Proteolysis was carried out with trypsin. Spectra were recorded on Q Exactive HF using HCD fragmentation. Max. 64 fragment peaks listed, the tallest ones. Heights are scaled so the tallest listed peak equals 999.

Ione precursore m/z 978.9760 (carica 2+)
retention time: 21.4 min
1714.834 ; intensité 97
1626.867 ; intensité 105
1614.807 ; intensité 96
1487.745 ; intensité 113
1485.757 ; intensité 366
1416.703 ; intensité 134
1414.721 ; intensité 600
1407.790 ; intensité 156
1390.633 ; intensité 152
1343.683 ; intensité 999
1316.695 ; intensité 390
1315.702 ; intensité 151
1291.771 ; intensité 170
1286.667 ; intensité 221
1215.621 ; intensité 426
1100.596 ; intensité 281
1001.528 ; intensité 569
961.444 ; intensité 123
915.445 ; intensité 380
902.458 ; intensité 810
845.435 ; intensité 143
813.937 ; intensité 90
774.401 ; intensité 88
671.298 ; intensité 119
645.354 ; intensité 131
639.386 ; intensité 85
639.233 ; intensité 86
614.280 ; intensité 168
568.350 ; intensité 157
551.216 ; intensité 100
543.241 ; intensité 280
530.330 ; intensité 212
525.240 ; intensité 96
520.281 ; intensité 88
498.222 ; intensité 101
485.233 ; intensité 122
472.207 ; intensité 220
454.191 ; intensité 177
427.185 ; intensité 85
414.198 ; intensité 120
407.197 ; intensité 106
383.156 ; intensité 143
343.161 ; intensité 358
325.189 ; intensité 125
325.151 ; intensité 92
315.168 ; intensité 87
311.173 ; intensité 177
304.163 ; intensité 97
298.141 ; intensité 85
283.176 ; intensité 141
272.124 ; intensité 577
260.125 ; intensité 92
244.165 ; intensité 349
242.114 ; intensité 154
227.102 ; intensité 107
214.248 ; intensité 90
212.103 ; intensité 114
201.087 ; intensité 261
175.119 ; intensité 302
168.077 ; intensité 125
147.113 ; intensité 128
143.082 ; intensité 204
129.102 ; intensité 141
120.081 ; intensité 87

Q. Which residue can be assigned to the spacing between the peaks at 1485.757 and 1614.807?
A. For a gap of 129.050, the match is glutamate (E), with residue mass 129.043.

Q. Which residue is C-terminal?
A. Arginine, R.

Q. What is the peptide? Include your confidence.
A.
1. AAEAEAAGADVVGAEDLIER: 99%

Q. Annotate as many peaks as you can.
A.
y1 175.119
y2 304.163
y4 530.330
y5 645.354
y6 774.401
y7 845.435
y8 902.458
y9 1001.528
y10 1100.596
y11 1215.621
y12 1286.667
y13 1343.683
y14 1414.721
y15 1485.757
y16 1614.807
b2 143.082
b3 272.124
b4 343.161
b5 472.207
b6 543.241
b7 614.280
b8 671.298
b4-H2O 325.151
b5-H2O 454.191
a4 315.168
int. AE 201.087